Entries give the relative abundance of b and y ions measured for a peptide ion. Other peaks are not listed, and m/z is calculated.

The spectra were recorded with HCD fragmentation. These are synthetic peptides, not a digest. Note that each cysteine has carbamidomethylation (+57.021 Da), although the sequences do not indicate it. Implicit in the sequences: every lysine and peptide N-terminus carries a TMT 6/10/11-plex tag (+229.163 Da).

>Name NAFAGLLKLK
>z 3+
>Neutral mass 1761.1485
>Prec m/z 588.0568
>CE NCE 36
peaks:
344.213 77 <b1+>; 376.276 100 <y1+>; 415.250 71 <b2+>; 423.812 35 <y3++>
480.355 42 <y4++>; 489.360 81 <y2+>; 536.897 17 <y5++>; 562.319 51 <b3+>
565.407 55 <y6++>; 600.926 68 <y7++>; 633.356 33 <b4+>; 637.405 100 <b8++>
674.460 99 <y8++>; 690.377 40 <b5+>; 693.947 45 <b9++>; 709.979 81 <y9++>
846.618 40 <y3+>; 916.545 30 <b7+>; 959.702 21 <y4+>; 1129.807 27 <y6+>
1200.844 16 <y7+>; 1273.803 3 <b8+>; 1347.913 6 <y8+>

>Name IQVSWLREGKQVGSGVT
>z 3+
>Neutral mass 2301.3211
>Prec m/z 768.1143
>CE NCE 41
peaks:
120.066 19 <y1+>; 219.134 7 <y2+>; 343.254 100 <b1+>; 471.313 86 <b2+>
519.277 2 <y6+>; 556.843 9 <b7++>; 570.381 40 <b3+>; 621.364 4 <b8++>
657.413 55 <b4+>; 730.425 2 <y12++>; 823.465 2 <y13++>; 828.503 7 <b10++>
843.493 26 <b5+>; 866.981 4 <y14++>; 892.533 5 <b11++>; 916.515 4 <y15++>
956.577 13 <b6+>; 980.544 7 <y16++>; 1014.094 5 <b14++>; 1042.604 8 <b15++>
1061.615 5 <y9+>; 1190.658 3 <y10+>; 1298.742 6 <b9+>; 1346.759 2 <y11+>

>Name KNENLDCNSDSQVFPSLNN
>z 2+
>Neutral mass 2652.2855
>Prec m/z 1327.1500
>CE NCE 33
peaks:
133.061 2 <y1+>; 247.104 15 <y2+>; 360.188 9 <y3+>; 447.220 3 <y4+>
544.273 100 <y5+>; 587.428 10 <b1+>; 691.341 43 <y6+>; 701.471 6 <b2+>
767.390 5 <b9++>; 824.904 45 <b10++>; 830.514 11 <b3+>; 868.420 17 <b11++>
918.468 29 <y8+>; 932.449 97 <b12++>; 944.557 8 <b4+>; 981.983 83 <b13++>
1055.517 42 <b14++>; 1057.641 8 <b5+>; 1104.044 2 <b15++>; 1172.668 25 <b6+>
1332.698 2 <b7+>; 1446.741 3 <b8+>; 1648.800 7 <b10+>; 1735.832 1 <b11+>
1863.891 3 <b12+>; 1962.959 3 <b13+>

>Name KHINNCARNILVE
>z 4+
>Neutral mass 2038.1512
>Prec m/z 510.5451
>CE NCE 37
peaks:
148.060 36 <y1+>; 247.129 11 <y2+>; 294.218 5 <b1++>; 317.876 2 <b4+++>
355.891 1 <b5+++>; 362.747 16 <b2++>; 409.234 1 <b6+++>; 419.289 9 <b3++>
476.311 5 <b4++>; 484.947 25 <b8+++>; 522.961 100 <b9+++>; 533.332 4 <b5++>
560.656 61 <b10+++>; 587.428 2 <b1+>; 598.350 32 <b11+++>; 613.347 1 <b6++>
631.373 2 <b12+++>; 648.866 3 <b7++>; 726.917 2 <b8++>; 783.938 11 <b9++>
840.480 10 <b10++>; 897.022 4 <b11++>

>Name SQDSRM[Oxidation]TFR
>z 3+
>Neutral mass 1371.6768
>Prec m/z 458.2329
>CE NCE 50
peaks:
175.119 100 <y1+>; 317.202 37 <b1+>; 322.187 75 <y2+>; 402.214 6 <b5++>
423.235 23 <y3+>; 445.261 26 <b2+>; 560.288 55 <b3+>; 647.320 9 <b4+>

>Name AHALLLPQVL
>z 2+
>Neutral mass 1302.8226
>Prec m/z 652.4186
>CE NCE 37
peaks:
132.102 4 <y1+>; 231.170 7 <y2+>; 301.207 6 <b1+>; 359.229 3 <y3+>
368.239 82 <b5++>; 424.781 16 <b6++>; 438.266 20 <b2+>; 456.282 26 <y4+>
473.308 5 <b7++>; 509.303 43 <b3+>; 537.337 3 <b8++>; 569.366 2 <y5+>
622.387 74 <b4+>; 735.471 100 <b5+>; 848.556 60 <b6+>; 1073.667 2 <b8+>

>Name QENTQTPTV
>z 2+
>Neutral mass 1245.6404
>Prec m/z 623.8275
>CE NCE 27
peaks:
219.134 10 <y2+>; 316.187 100 <y3+>; 358.229 1 <b1+>; 417.234 14 <y4+>
487.271 2 <b2+>; 601.314 5 <b3+>; 702.362 7 <b4+>; 830.421 28 <b5+>
931.468 99 <b6+>

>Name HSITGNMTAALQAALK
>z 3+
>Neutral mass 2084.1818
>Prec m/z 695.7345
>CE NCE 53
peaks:
184.118 2 <b1++>; 227.634 11 <b2++>; 284.176 9 <b3++>; 334.700 18 <b4++>
363.211 32 <b5++>; 367.229 76 <b1+>; 376.276 96 <y1+>; 420.232 52 <b6++>
454.261 100 <b2+>; 485.753 8 <b7++>; 489.360 32 <y2+>; 560.397 19 <y3+>
567.345 42 <b3+>; 668.393 16 <b4+>; 725.414 21 <b5+>; 759.493 2 <y5+>
839.457 41 <b6+>; 970.498 3 <b7+>

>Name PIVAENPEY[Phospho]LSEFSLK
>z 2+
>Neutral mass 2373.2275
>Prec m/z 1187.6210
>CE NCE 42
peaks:
327.223 8 <b1+>; 376.276 59 <y1+>; 440.307 100 <b2+>; 489.360 20 <y2+>
539.375 70 <b3+>; 576.392 25 <y3+>; 610.413 38 <b4+>; 723.460 16 <y4+>
739.455 34 <b5+>; 852.503 6 <y5+>; 853.498 34 <b6+>; 939.535 10 <y6+>
1052.619 7 <y7+>; 1079.593 6 <b8+>

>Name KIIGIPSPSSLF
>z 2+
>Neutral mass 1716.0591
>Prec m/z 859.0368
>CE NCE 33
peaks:
166.086 6 <y1+>; 279.170 12 <y2+>; 366.202 3 <y3+>; 453.234 1 <y4+>
540.881 9 <b6++>; 550.287 61 <y5+>; 584.397 78 <b7++>; 587.428 24 <b1+>
632.923 2 <b8++>; 637.319 4 <y6+>; 676.439 41 <b9++>; 700.512 19 <b2+>
719.955 79 <b10++>; 734.372 38 <y7+>; 776.497 20 <b11++>; 813.596 20 <b3+>
847.456 2 <y8+>; 870.618 50 <b4+>; 983.702 100 <b5+>; 1167.786 26 <b7+>
1351.871 2 <b9+>; 1438.903 2 <b10+>

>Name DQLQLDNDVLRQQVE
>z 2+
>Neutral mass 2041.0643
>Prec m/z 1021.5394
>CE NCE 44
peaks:
148.060 7 <y1+>; 247.129 3 <y2+>; 345.197 100 <b1+>; 473.256 67 <b2+>
586.340 25 <b3+>; 659.347 4 <y5+>; 714.398 23 <b4+>; 772.431 2 <y6+>
827.482 4 <b5+>; 871.500 12 <y7+>; 942.509 6 <b6+>; 986.527 1 <y8+>
1056.552 1 <b7+>; 1100.569 6 <y9+>; 1171.579 6 <b8+>

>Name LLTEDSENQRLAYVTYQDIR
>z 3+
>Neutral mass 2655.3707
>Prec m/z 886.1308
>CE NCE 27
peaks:
288.203 100 <y2+>; 801.456 17 <b5+>; 928.469 33 <y15++>; 1185.095 50 <b18++>

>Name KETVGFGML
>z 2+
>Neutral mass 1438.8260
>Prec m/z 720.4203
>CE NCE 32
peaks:
132.102 3 <y1+>; 263.142 7 <y2+>; 320.164 2 <y3+>; 458.797 20 <b4++>
467.232 1 <y4+>; 487.308 44 <b5++>; 560.842 37 <b6++>; 587.428 6 <b1+>
589.353 100 <b7++>; 654.873 30 <b8++>; 716.471 5 <b2+>; 817.518 6 <b3+>
916.587 5 <b4+>; 973.608 6 <b5+>; 1120.677 3 <b6+>; 1177.698 5 <b7+>